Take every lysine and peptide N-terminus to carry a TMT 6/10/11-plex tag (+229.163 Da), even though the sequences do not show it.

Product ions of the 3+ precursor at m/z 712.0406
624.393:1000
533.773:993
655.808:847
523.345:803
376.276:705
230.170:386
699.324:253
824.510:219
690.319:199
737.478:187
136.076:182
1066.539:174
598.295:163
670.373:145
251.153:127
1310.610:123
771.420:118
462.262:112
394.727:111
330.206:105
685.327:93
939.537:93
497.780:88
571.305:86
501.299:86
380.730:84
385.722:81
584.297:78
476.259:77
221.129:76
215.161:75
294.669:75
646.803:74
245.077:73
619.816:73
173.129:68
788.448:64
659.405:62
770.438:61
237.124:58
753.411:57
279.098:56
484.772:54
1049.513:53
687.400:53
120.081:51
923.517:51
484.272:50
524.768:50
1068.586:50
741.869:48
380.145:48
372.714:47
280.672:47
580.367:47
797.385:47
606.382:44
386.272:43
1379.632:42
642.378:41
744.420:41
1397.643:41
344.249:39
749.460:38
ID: RDSVTYDEDSLTFK (99%)
PTMs: only the fixed ones
Molecular formula: C88[13C]8H150N20[15N]2O32
Calculated monoisotopic mass: 2133.0996 Da
Explained intensity: 85%
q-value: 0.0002
Species: Drosophila melanogaster
Peak annotations:
  120.081 imm F
  136.076 imm Y
  230.170 whole tag
  245.077 internal DE
  251.153 b2^2
  279.098 internal YD
  294.669 b3^2
  376.276 y1
  380.145 internal TYD
  385.722 b5-H2O^2
  386.272 b1
  394.727 b5^2
  476.259 b6^2
  484.272 b2-NH3
  501.299 b2
  523.345 y2
  524.768 b7-H2O^2
  533.773 b7^2
  571.305 b3-NH3
  598.295 b8^2
  606.382 y3-H2O
  624.393 y3
  646.803 b9-H2O^2
  655.808 b9^2
  659.405 a4
  670.373 b4-NH3
  687.400 b4
  690.319 b10-H2O^2
  699.324 b10^2
  737.478 y4
  770.438 b5-H2O
  771.420 b5-NH3
  788.448 b5
  797.385 b12-H2O^2
  824.510 y5
  939.537 y6
  1049.513 b7-NH3
  1066.539 b7
  1068.586 y7
  1310.610 b9
  1379.632 b10-H2O
  1397.643 b10

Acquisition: The sample originates from Drosophila melanogaster. Thoraces (50 per sample) homogenised in 8 M urea, LysC/trypsin digestion, TMT 10-plex labelling, pooled, basic pH reverse-phase fractionation, acidic pH C18 nanoLC-MS/MS on Orbitrap Fusion, data-dependent HCD. Experimental condition: run type: fraction series; strain: w1118; material: thorax (skeletal muscle), male; mixed conditions: age 1 week and 8 weeks; fraction: 8. enzyme=trypsin. Recorded with HCD fragmentation (instrument: Orbitrap Fusion).